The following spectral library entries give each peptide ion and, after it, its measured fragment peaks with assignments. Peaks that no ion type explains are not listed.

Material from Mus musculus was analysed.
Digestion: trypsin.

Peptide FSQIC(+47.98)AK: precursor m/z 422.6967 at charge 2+
[101.071, 26] Imm-Q
[120.081, 100] Imm-F
[129.102, 25] y1-18
[130.086, 15] y1-17
[147.113, 45] y1
[207.113, 20] a2
[218.150, 24] y2
[235.108, 5] b2
[345.157, 6] b3-18
[363.166, 5] b3
[369.143, 15] y3
Assignment confidence: very likely, 90%

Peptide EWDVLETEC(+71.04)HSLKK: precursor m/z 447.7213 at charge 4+
[102.055, 55] a1
[110.071, 17] Imm-H
[129.102, 100] y1-18
[130.087, 38] y1-17
[147.113, 58] y1
[159.091, 50] Imm-W
[187.107, 47] internal-DV-28
[203.102, 20] internal-ET-28
[215.102, 11] internal-DV
[215.138, 16] internal-LE-28
[231.096, 11] internal-ET
[243.133, 12] internal-LE
[275.208, 24] y2
[298.118, 53] b2-18
[388.292, 13] y3
[393.717, 21] y6^2
[413.145, 84] b3-18
[431.155, 47] b3
[458.239, 12] y7^2
[475.324, 18] y4
[499.756, 11] y8-18^2
[502.232, 21] a4
[508.763, 59] y8^2
[512.213, 17] b4-18
[530.225, 20] b4
[564.278, 64] y9-18^2
[573.283, 34] y9^2
[612.380, 12] y5
[620.822, 13] y10-18^2
[621.314, 21] y10-17^2
[786.426, 23] y6
Assignment confidence: very likely, 90%